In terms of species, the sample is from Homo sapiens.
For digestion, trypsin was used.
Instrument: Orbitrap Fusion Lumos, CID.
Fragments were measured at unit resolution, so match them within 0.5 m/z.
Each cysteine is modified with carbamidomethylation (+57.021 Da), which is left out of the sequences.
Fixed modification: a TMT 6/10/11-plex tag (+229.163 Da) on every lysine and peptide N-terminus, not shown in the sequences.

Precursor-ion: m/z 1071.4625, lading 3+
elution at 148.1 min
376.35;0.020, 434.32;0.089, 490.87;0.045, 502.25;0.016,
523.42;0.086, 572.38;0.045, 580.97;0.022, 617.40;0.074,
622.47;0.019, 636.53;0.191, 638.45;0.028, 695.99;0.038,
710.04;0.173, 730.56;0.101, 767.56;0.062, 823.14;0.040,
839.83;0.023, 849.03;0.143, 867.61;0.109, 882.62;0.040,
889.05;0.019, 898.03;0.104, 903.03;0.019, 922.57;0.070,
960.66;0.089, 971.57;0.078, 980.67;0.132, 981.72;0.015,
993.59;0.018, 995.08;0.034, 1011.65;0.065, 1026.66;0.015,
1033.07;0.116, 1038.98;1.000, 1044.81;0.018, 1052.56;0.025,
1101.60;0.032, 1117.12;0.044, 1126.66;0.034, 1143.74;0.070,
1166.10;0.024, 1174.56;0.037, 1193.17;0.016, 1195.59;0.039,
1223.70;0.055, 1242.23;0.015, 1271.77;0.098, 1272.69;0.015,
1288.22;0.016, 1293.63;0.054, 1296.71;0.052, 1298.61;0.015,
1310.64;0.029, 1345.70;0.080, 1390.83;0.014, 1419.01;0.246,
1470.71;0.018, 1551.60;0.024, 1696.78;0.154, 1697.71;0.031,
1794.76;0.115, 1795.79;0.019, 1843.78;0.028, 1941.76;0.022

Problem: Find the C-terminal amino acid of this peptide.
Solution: Lysine, K.

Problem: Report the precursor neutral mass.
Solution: (m/z − 1.00728) × 3 = 3211.366 Da.

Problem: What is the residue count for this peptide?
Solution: Residues: 21.

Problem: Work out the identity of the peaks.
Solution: 434.32 [b5++], 490.87 [b6++], 523.42 [y2+], 572.38 [b7++], 617.40 [b3+], 636.53 [b8++], 638.45 [y3+], 710.04 [b9++], 730.56 [b4+], 767.56 [y4+], 823.14 [b11++], 849.03 [y12-H3PO4++], 867.61 [b5+], 882.62 [y5+], 898.03 [y12++], 922.57 [y13-H3PO4++], 960.66 [b13++], 971.57 [y13++], 980.67 [b6+], 981.72 [b6+ isotope], 995.08 [b14-H3PO4++], 1011.65 [y6+], 1038.98 [parent-H3PO4+++], 1052.56 [b15-H3PO4++], 1101.60 [b15++], 1126.66 [y7+], 1143.74 [b7+], 1166.10 [b16++], 1174.56 [b17-H3PO4++], 1195.59 [y8-H3PO4+], 1223.70 [b17++], 1271.77 [b8+], 1272.69 [b8+ isotope], 1293.63 [y8+], 1296.71 [b19-H3PO4++], 1310.64 [y9-H3PO4+], 1345.70 [b19++], 1470.71 [y10-H3PO4+], 1551.60 [y10-NH3+], 1696.78 [y12-H3PO4+], 1794.76 [y12+], 1795.79 [y12+ isotope], 1843.78 [y13-H3PO4+], 1941.76 [y13+]

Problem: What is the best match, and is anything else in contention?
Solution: EEEIHIYQFPECDS(+79.97)DEDEDFK
Confidence: 98%

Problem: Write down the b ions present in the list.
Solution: b3, b4, b5, b6, b7, b8, b9, b11, b13, b15, b16, b17 and b19.